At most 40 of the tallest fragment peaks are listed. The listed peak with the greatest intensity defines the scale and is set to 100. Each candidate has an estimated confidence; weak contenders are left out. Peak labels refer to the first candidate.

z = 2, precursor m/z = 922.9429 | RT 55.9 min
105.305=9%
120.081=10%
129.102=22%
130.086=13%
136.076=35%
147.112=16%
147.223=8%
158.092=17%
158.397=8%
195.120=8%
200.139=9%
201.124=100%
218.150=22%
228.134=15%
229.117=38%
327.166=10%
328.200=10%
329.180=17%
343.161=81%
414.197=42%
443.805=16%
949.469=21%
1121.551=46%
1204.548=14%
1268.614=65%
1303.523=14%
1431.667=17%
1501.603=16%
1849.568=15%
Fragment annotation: {"147.112": "y1", "218.150": "y2", "949.469": "y8", "1121.551": "y10", "1268.614": "y11", "229.117": "b2", "343.161": "b3", "414.197": "b4", "129.102": "y1-H2O", "130.086": "y1-NH3", "200.139": "y2-H2O", "329.180": "y3-NH3", "201.124": "a2", "228.134": "internal IN", "120.081": "immonium F", "136.076": "immonium Y"}
Putative peptide: DINAYFATPEQVQQAK and a sodium ion in place of a proton (+21.982 Da), position not fixed by the fragments, 0.90
Protein: Small ribosomal subunit protein uS9 (rpsI, A0A0B7GPX1) | Residues: 33-48

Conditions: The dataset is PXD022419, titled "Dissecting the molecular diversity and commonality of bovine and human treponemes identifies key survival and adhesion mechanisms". Sample details: material: cell pellet. The protein sample was treated with trypsin for digestion. Acquisition instrument: Q Exactive.